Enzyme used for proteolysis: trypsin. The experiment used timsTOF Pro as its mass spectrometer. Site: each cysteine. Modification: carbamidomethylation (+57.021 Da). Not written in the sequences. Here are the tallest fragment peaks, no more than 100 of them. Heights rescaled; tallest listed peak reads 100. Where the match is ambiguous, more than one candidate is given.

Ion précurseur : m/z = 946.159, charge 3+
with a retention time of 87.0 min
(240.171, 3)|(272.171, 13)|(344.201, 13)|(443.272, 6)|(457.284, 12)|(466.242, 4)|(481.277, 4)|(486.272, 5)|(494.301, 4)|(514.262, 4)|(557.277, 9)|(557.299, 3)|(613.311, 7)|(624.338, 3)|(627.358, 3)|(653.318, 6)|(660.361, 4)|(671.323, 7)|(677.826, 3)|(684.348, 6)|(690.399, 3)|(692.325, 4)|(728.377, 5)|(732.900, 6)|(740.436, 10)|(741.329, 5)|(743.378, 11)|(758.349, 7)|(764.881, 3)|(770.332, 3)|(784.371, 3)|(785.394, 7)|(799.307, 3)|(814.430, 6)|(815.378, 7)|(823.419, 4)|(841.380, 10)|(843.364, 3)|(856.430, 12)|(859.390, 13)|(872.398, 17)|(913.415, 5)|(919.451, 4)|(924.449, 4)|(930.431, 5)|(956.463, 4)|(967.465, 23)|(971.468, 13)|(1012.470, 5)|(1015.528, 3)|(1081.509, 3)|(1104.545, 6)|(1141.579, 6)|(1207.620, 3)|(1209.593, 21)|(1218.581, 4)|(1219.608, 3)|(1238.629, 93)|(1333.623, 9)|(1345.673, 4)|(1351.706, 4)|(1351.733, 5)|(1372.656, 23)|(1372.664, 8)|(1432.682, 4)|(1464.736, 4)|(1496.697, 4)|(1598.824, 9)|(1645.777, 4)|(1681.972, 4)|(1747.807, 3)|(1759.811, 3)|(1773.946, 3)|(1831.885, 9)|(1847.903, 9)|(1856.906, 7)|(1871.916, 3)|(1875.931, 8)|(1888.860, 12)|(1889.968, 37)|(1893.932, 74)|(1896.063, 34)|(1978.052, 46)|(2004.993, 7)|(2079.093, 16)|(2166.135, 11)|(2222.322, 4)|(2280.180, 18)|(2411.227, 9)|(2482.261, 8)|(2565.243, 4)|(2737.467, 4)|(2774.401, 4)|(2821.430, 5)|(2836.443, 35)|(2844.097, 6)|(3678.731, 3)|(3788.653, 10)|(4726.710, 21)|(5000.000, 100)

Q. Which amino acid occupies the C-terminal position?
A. Arginine, i.e. R.

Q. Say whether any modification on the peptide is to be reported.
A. No, there is none to report.

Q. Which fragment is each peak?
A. 272.171 y2 | 815.378 y7 | 872.398 y8 | 971.468 y9 | 1141.579 y11 | 1238.629 y12 | 1351.706 y13 | 732.900 y14++ | 814.430 y15++ | 1978.052 y19 | 2079.093 y20 | 2280.180 y22 | 2411.227 y23 | 2482.261 y24 | 557.277 b6 | 671.323 b7 | 758.349 b8 | 859.390 b9 | 956.463 b10 | 1209.593 b13 | 1372.656 b14 | 1598.824 b16 | 2166.135 b23 | 2565.243 b26 | 653.318 b7-H2O | 741.329 b8-NH3 | 841.380 b9-H2O | 240.171 a3 | 2836.443 precursor | 514.262 internal PGPVY

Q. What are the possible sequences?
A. GPISAMNSTPGPVYLLPGLVGSGFHDPR, 0.98

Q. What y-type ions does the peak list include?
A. y2, y7, y8, y9, y11, y12, y13, y14, y15, y19, y20, y22, y23 and y24.

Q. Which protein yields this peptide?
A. Outer dense fiber protein 3 (BJG266_LOCUS18427, A0A819JIF7, Adineta steineri), residues 10 to 37 (other genes whose proteins hold it: 1).

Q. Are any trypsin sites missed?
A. None present.

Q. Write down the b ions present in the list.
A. b6, b7, b8, b9, b10, b13, b14, b16, b23 and b26.